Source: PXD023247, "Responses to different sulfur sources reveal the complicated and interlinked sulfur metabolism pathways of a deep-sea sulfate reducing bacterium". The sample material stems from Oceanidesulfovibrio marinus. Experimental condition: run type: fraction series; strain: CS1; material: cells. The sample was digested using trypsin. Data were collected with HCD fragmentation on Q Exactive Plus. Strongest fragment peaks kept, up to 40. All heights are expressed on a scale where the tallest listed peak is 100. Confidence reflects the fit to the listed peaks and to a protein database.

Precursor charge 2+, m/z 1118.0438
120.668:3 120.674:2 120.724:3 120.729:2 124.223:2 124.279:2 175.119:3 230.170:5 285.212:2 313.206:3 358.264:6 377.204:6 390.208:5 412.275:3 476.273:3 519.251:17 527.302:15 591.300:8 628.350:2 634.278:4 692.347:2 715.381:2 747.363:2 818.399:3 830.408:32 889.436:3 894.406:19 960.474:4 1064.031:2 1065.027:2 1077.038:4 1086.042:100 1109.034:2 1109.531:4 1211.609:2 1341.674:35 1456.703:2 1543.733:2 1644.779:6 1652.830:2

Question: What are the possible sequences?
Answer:
#1 [TMT6plex]-M[Oxidation]VDTSDPANVAAAIDENTR (confident, 99%)

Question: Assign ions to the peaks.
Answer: 1086.042 precursor-CH4SO++; 1341.674 y13; 830.408 b6-CH4SO; 894.406 b6; 519.251 y4; 527.302 b3-CH4SO; 591.300 b3; 1644.779 y16; 377.204 b1; 230.170 cleaved tag; 390.208 y3; 960.474 y9; 1109.531 precursor-NH3++; 634.278 y5; 175.119 y1; 476.273 b2; 818.399 y7; 889.436 y8; 412.275 b2-CH4SO; 1211.609 b10-CH4SO; 1543.733 y15; 1109.034 precursor-H2O++; 1652.830 b15-CH4SO; 747.363 y6; 628.350 b4-CH4SO; 1456.703 y14; 715.381 b5-CH4SO; 692.347 b4

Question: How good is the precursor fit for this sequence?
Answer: The m/z should be 1118.0417 in theory, so the error is +1.9 ppm.